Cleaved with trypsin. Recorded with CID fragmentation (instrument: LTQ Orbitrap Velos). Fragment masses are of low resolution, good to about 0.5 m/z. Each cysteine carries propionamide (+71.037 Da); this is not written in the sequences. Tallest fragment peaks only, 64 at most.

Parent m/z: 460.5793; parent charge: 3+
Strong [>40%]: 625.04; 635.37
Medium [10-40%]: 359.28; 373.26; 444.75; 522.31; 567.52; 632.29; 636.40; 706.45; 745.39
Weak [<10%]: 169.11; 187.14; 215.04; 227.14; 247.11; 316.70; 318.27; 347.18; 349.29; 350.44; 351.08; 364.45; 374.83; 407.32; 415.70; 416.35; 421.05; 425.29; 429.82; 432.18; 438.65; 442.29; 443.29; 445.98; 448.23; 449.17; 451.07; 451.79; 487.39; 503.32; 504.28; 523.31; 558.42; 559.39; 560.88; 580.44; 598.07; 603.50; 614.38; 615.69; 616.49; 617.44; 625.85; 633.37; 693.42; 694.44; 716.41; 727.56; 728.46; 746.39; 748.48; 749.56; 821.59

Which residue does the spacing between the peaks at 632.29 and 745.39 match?
It works out to 113.10, which fits leucine or isoleucine (L/I) (residue mass 113.08).

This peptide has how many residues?
Length: 11 residues.

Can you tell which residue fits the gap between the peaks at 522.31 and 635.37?
Observed difference: 113.06. Matching residue: leucine or isoleucine (L/I). Residue mass: 113.08.

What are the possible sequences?
1. MDKQEIIDFIK | almost certain, 99%

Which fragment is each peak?
625.04 y10(2+); 635.37 y5; 522.31 y4; 373.26 b6(2+); 567.52 y9(2+); 632.29 b5; 636.40 y5 isotope; 745.39 b6; 318.27 y5(2+); 407.32 y3; 374.83 y6(2+); 633.37 b5 isotope; 523.31 y4 isotope; 429.82 b7(2+); 487.39 b8(2+); 748.48 y6; 316.70 b5(2+); 746.39 b6 isotope; 247.11 b2; 560.88 b9(2+); 749.56 y6 isotope

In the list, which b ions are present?
b2, b5, b6, b7, b8 and b9.